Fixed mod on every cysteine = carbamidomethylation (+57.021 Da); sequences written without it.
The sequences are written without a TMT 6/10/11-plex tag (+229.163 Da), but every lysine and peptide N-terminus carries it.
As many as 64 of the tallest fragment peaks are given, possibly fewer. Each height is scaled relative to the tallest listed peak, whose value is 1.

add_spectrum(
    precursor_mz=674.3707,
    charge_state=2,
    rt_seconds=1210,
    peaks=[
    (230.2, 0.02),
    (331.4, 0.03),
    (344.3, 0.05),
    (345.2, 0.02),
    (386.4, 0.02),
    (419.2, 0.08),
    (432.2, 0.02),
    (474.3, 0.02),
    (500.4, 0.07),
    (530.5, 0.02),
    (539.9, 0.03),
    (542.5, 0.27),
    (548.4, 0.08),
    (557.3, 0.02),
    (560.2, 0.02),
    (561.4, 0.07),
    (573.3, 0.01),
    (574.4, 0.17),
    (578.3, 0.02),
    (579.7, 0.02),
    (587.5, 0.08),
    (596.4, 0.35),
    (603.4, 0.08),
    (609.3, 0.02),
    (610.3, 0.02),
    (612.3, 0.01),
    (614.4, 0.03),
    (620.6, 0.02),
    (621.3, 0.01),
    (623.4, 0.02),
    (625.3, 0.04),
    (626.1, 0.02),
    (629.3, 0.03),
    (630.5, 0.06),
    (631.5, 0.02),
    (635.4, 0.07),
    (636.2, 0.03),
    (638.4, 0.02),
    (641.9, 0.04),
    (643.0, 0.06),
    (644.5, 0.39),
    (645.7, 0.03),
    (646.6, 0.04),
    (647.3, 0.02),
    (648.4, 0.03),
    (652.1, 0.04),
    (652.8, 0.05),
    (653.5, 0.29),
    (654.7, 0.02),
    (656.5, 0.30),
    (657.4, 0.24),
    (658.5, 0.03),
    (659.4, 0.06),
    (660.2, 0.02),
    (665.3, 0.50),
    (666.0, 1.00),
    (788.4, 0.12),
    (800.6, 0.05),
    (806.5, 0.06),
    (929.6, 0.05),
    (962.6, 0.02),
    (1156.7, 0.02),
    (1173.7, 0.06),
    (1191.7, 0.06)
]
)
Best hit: RREEEMIR, fairly high, 95%
PTMs: only the fixed ones
Elemental formula: C52[13C]4H99N18[15N]O17S
Error: -1.7 ppm
Share of listed intensity explained: 31%
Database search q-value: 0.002
Protein match: Paraspeckle component 1 (PSPC1, Q8WXF1)
Protein's organism: Homo sapiens
Residues the ladder does not order: M6-I7
Fragment matches: parent-H2O^2 at 665.3; b3-H2O at 653.5; b2 at 542.5; y6-H2O at 788.4; y3 at 419.2; y4 at 548.4; y6 at 806.5; y5-H2O at 659.4; b7 at 1173.7; b5 at 929.6; b4 at 800.6; b1 at 386.4; y7 at 962.6; y4-H2O at 530.5; b3-H2O M+1 at 654.7; y5-H2O M+1 at 660.2

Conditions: Sample from Homo sapiens. Proteolytic enzyme: trypsin. Which instrument and fragmentation? Orbitrap Fusion Lumos and CID. Fragment tolerance: 0.5 m/z.